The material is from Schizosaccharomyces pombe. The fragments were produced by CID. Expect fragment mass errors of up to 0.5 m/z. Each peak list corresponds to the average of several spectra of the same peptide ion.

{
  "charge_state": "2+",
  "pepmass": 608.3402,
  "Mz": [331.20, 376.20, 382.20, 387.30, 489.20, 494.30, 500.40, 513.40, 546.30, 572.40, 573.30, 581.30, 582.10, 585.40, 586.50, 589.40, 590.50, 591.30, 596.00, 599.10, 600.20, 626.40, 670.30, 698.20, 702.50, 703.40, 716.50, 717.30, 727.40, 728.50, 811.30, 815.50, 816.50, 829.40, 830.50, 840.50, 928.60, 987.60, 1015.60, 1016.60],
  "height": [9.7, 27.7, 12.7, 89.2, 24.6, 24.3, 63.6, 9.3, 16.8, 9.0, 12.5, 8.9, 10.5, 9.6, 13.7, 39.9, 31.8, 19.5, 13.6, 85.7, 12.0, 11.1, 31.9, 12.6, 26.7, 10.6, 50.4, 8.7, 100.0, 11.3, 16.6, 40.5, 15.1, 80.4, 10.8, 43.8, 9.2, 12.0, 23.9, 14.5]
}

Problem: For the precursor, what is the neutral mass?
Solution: Applying (m/z − 1.00728) × 2 yields 1214.666 Da.

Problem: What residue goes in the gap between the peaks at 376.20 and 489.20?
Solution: Gap of 113.00 observed, consistent with residue mass 113.08 for leucine or isoleucine (L/I).

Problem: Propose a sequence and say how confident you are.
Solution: DLFIGGLLPDR
How sure: very high, 99%

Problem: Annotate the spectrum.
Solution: 376.20 is b3; 387.30 is y3; 489.20 is b4; 494.30 is y9++; 500.40 is y4; 546.30 is b5; 585.40 is b6-H2O; 599.10 is parent-H2O++; 670.30 is y6; 716.50 is b7; 727.40 is y7; 728.50 is y7 iso1; 829.40 is b8; 830.50 is b8 iso1; 840.50 is y8; 987.60 is y9